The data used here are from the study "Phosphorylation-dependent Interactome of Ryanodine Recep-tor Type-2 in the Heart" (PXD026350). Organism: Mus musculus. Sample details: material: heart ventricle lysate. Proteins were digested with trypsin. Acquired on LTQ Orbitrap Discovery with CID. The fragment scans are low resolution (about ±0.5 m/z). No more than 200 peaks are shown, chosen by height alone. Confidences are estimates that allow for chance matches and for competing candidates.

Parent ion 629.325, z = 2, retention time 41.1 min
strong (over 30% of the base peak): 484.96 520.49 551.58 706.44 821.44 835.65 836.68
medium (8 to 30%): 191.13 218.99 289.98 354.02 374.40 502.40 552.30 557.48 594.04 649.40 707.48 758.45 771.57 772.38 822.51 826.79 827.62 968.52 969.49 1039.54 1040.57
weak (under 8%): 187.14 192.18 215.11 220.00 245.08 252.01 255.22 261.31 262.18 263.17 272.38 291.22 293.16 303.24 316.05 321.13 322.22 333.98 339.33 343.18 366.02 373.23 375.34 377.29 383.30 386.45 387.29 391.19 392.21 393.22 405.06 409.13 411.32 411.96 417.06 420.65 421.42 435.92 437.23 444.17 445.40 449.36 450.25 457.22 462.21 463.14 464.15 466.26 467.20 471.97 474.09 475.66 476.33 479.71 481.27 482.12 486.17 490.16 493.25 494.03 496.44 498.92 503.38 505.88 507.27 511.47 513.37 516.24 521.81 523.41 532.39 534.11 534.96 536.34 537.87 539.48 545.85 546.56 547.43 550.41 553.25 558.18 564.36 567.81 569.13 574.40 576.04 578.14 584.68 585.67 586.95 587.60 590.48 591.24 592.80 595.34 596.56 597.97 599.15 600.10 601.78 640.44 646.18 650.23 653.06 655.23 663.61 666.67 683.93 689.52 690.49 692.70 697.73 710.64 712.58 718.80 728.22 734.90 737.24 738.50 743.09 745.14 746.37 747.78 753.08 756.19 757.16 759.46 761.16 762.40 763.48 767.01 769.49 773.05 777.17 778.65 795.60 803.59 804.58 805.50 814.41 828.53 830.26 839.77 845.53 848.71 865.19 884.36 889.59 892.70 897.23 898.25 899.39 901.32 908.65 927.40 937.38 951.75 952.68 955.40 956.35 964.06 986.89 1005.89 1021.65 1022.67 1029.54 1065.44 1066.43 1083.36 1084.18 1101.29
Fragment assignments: 191.13 [a2]; 218.99 [b2]; 303.24 [y2]; 354.02 [y6++]; 374.40 [y3]; 375.34 [y3 isotope]; 437.23 [b4]; 484.96 [y8++]; 502.40 [y4]; 503.38 [y4 isotope]; 520.49 [y9++]; 552.30 [b5]; 553.25 [b5 isotope]; 594.04 [y10++]; 649.40 [y5]; 650.23 [y5 isotope]; 706.44 [y6]; 707.48 [y6 isotope]; 821.44 [y7]; 822.51 [y7 isotope]; 955.40 [b9]; 956.35 [b9 isotope]; 968.52 [y8]; 969.49 [y8 isotope]; 1039.54 [y9]; 1040.57 [y9 isotope]
Sequences that fit: {"AFAFDGFKAQR": 0.99}
Modifications: none
Formula: C59H84N16O15
Matched intensity: 50%
Cleavages seen: 9 of 10
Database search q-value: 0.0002
From protein: Ryanodine receptor 2 (Ryr2, E9Q401)
Organism: Mus musculus
Order not fixed by the main ion series: Q10-R11